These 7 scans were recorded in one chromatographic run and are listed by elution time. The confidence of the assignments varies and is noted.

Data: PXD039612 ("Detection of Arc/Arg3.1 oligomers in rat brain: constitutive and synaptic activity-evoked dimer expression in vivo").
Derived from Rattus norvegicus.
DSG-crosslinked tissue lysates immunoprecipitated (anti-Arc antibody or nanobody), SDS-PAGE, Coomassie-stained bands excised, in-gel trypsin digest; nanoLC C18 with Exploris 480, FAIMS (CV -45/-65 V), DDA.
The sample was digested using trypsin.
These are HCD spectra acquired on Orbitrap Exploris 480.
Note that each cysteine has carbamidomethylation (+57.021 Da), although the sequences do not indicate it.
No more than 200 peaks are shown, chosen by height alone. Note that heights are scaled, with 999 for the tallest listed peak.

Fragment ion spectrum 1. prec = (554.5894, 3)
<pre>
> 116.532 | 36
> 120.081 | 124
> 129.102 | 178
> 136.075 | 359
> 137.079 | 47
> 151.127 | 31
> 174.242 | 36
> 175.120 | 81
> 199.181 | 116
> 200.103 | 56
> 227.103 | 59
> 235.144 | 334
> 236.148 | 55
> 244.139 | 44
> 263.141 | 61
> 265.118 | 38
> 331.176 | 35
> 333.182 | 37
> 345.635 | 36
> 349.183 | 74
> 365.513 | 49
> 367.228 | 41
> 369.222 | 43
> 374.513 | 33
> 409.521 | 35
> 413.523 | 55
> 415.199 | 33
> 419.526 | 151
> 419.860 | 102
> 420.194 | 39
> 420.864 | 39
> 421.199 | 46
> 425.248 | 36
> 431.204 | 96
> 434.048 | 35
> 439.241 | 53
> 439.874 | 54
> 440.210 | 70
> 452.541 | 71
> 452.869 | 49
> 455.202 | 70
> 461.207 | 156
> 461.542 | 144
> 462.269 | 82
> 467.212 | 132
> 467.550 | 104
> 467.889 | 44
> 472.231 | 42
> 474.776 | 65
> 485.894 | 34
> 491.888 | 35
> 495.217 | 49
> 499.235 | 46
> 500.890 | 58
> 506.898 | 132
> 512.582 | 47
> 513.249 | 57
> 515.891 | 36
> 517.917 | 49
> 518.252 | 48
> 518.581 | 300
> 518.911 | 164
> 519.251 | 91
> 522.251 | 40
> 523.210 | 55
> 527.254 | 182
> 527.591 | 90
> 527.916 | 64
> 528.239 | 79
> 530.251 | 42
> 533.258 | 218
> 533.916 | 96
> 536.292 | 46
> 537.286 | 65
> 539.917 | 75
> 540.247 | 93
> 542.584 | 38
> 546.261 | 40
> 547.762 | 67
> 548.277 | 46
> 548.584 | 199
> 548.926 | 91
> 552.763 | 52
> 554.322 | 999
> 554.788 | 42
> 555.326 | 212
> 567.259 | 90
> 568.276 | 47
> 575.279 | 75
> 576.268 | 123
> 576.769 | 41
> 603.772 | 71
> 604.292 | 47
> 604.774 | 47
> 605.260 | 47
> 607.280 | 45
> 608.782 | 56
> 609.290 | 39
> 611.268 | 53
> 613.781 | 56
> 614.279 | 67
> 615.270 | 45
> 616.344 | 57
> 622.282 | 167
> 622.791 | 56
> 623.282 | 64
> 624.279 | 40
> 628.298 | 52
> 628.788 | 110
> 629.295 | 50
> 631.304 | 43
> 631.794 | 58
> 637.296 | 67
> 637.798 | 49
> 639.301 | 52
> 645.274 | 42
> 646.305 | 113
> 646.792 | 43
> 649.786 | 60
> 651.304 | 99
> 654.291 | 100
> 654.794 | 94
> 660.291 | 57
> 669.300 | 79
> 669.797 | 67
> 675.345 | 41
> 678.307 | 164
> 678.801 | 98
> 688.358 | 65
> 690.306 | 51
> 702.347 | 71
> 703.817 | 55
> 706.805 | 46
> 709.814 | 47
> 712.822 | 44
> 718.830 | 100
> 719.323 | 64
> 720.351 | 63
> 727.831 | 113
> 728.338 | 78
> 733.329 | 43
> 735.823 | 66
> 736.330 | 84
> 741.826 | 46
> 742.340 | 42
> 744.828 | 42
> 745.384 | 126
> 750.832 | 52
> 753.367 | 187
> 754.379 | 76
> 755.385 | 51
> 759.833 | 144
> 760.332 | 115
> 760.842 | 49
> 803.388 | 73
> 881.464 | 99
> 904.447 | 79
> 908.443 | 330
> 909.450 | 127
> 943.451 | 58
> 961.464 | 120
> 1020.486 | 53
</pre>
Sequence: none found
Neutral mass: 1660.746 Da

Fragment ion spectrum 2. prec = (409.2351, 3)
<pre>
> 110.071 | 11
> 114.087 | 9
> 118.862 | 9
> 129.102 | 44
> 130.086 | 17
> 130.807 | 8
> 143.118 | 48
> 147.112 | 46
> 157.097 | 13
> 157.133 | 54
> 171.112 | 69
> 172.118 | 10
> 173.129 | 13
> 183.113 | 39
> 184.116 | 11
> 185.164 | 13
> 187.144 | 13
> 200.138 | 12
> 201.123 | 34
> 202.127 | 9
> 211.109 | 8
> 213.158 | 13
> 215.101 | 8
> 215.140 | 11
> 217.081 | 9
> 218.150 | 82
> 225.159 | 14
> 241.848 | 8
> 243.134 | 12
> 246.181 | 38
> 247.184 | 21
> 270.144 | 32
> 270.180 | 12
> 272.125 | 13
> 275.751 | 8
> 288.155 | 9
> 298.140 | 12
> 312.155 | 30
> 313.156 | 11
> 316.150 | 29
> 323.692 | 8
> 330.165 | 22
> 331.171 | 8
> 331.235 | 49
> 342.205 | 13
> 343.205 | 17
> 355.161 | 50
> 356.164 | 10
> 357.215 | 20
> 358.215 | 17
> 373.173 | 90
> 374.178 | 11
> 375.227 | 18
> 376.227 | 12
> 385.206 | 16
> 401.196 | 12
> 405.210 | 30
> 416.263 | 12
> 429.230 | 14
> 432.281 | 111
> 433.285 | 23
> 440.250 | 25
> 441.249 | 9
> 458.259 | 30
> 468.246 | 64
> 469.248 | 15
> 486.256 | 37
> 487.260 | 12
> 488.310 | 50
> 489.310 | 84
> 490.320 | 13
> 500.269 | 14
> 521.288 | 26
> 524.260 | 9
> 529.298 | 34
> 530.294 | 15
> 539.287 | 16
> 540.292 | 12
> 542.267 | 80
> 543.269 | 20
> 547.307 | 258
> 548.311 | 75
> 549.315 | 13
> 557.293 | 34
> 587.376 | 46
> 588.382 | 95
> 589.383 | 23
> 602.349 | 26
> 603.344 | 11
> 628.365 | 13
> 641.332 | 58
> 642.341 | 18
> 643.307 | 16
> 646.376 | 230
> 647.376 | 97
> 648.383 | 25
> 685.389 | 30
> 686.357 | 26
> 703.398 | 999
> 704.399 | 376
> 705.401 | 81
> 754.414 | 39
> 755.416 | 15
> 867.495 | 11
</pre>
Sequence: ALSSLLVHGNSK
Match probability: 90%
Cleavages seen: 7 of 11 | Source protein: Rho family-interacting cell polarization regulator 1 (Ripor1, Q4FZU8) | Protein's organism: Rattus norvegicus | Neutral mass: 1224.683 Da
Assigned peaks:
- 542.27: y5
- 641.33: y6
- 157.13: a2
- 147.11: y1
- 129.10: y1-H2O
- 754.41: y7
- 405.21: y4
- 521.29: y10++
- 543.27: y5 isotope
- 642.34: y6 isotope
- 130.09: y1-NH3
- 755.42: y7 isotope
- 110.07: Imm-H
- 867.50: y8
- 524.26: y5-H2O
Looks chimeric with: LGVDTIAK, 2+, precursor 408.74. Ions: b2 171.11, y2 218.15, b3 270.18, y3 331.24, b4 385.21, y4 432.28, b5 486.26, y5 547.31, y6 646.38, y7 703.40

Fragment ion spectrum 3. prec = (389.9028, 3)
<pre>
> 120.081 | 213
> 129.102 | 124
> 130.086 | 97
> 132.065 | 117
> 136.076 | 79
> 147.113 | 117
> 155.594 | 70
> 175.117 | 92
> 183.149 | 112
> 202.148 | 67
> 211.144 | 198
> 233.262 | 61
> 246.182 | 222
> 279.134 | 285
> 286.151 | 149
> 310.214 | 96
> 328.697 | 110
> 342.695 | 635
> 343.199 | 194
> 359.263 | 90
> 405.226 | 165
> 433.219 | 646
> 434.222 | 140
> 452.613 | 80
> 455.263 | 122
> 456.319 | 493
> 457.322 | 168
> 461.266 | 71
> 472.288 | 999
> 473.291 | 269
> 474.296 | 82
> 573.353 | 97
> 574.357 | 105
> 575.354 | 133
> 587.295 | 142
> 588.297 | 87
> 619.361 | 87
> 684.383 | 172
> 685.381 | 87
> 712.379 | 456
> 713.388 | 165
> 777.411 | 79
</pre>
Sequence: none found
Neutral mass: 1166.687 Da

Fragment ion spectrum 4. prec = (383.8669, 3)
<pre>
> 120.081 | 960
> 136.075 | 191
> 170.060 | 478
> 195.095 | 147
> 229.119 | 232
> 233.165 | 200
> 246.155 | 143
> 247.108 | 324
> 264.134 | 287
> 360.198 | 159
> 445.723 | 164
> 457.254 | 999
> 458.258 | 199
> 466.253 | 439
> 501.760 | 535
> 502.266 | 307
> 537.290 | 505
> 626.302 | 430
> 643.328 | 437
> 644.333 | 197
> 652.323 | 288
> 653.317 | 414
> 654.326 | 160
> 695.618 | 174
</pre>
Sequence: no peptide assigned
Neutral mass: 1148.579 Da

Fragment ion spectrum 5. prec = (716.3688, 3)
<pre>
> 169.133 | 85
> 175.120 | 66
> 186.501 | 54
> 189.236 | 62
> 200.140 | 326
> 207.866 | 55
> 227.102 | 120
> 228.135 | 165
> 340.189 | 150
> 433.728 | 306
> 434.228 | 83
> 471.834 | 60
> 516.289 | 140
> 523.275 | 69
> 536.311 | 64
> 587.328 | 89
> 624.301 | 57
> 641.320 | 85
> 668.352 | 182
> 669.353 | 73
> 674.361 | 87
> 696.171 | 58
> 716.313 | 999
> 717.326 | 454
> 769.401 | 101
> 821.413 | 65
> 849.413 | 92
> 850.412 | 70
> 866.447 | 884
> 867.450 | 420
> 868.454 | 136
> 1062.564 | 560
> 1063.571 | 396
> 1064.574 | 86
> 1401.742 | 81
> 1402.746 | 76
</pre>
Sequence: no confident match
Neutral mass: 2146.085 Da

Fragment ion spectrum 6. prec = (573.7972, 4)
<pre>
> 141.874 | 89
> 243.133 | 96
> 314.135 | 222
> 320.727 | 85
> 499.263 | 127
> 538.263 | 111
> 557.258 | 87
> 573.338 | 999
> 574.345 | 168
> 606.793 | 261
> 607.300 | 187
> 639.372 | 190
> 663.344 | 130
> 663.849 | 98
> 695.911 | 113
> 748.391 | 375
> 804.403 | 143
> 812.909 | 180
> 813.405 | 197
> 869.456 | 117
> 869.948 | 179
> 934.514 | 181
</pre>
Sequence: none found
Neutral mass: 2291.160 Da

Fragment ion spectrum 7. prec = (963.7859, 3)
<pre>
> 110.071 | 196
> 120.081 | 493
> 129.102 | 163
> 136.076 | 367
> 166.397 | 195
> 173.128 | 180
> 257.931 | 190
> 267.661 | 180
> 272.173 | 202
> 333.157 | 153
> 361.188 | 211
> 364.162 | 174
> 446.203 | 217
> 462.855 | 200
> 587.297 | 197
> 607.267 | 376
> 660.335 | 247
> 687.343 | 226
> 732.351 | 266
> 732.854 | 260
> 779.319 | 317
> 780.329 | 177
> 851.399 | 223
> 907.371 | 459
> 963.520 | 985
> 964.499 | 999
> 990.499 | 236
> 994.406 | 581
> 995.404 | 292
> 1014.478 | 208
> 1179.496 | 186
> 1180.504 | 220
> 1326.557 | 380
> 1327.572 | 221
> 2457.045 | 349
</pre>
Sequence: unknown
Neutral mass: 2888.336 Da